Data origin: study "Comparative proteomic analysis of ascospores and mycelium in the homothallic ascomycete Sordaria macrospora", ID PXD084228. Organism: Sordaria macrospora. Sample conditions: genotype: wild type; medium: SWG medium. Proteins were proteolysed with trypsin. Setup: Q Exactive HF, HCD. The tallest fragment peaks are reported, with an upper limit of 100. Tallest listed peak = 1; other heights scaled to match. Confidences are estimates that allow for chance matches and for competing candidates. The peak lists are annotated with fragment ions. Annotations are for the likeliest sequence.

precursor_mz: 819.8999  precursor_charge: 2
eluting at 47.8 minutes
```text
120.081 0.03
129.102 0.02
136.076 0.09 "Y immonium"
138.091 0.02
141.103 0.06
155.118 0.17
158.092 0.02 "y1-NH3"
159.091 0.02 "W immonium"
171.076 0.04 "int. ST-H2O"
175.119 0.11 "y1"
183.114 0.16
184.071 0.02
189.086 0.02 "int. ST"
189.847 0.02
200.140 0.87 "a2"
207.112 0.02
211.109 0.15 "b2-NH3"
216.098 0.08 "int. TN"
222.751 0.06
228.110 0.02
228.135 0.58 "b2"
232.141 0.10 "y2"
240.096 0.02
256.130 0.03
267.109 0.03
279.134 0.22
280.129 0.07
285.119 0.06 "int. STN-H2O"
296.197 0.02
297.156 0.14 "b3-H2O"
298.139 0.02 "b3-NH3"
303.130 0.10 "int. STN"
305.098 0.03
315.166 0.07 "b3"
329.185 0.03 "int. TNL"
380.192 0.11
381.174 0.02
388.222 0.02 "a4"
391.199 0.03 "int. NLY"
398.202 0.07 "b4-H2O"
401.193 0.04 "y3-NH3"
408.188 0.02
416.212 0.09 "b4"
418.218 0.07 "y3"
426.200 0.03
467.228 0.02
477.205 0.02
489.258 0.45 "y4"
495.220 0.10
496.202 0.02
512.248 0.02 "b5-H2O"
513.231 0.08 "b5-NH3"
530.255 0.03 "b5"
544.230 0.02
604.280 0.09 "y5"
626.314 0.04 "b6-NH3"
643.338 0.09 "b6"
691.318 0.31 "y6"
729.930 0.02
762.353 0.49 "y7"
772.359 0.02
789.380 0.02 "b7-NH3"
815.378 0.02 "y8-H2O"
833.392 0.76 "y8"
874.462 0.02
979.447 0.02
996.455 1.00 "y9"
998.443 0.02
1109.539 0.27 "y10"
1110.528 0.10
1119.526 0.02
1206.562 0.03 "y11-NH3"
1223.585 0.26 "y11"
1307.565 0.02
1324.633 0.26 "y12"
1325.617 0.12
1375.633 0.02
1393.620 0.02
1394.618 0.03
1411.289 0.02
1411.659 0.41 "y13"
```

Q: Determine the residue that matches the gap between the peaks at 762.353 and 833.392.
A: Peak-to-peak difference 71.039; matches alanine (A), residue mass 71.037.

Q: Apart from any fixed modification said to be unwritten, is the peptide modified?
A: The answer is no.

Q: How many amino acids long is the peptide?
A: 15 residues.

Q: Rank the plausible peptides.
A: NLSTNLYAASDAWGR, 99%

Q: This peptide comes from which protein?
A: Dihydroneopterin aldolase/epimerase domain-containing protein (SMACR_04808, A0A8S8ZRG6), residues 26 to 40.